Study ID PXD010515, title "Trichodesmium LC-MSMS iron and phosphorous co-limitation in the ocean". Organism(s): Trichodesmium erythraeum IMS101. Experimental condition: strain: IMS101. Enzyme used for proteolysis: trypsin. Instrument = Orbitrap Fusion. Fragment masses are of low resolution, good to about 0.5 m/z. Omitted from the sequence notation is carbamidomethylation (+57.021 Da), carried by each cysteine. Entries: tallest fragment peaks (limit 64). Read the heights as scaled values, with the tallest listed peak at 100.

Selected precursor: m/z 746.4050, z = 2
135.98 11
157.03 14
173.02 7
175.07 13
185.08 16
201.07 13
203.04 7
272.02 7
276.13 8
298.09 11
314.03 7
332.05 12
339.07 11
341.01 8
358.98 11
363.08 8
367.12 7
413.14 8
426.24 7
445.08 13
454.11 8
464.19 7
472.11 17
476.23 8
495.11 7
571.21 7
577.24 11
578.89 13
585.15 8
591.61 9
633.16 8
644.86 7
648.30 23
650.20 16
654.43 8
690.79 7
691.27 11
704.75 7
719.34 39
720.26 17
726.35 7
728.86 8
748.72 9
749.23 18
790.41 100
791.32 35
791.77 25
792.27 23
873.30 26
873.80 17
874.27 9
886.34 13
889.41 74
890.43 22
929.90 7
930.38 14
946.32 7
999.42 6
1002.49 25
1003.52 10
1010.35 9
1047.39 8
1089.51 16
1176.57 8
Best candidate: ISDSSLVAAATLSTR (0.99)
Modifications: none | Molecular formula: C62H110N18O24 | Calculated mass: 1490.7940 Da | Precursor mass error: +0.9 ppm | Intensity explained: 53% | Bond coverage: 13 of 14 | From protein: Chaperone protein ClpB (clpB, Q118T1) | Protein's organism: Trichodesmium erythraeum | Measured neutral mass: 1490.795 Da | Order not fixed by the main ion series: I1-S2
Fragment assignments:
135.98 11 n/a
157.03 14 y1-H2O
173.02 7 a2
175.07 13 y1
185.08 16 n/a
201.07 13 b2
203.04 7 n/a
272.02 7 n/a
276.13 8 y2
298.09 11 b3-H2O
314.03 7 n/a
332.05 12 n/a
339.07 11 n/a
341.01 8 n/a
358.98 11 n/a
363.08 8 y3
367.12 7 n/a
413.14 8 n/a
426.24 7 n/a
445.08 13 n/a
454.11 8 n/a
464.19 7 n/a
472.11 17 b5-H2O
476.23 8 y4
495.11 7 n/a
571.21 7 n/a
577.24 11 y5
578.89 13 n/a
585.15 8 b6-H2O
591.61 9 n/a
633.16 8 n/a
644.86 7 n/a
648.30 23 y6
650.20 16 n/a
654.43 8 n/a
690.79 7 n/a
691.27 11 n/a
704.75 7 n/a
719.34 39 y7
720.26 17 y7 M+1
726.35 7 n/a
728.86 8 n/a
748.72 9 n/a
749.23 18 n/a
790.41 100 y8
791.32 35 y8 M+1
791.77 25 n/a
792.27 23 n/a
873.30 26 n/a
873.80 17 n/a
874.27 9 n/a
886.34 13 n/a
889.41 74 y9
890.43 22 y9 M+1
929.90 7 n/a
930.38 14 n/a
946.32 7 n/a
999.42 6 b11-NH3
1002.49 25 y10
1003.52 10 y10 M+1
1010.35 9 n/a
1047.39 8 n/a
1089.51 16 y11
1176.57 8 y12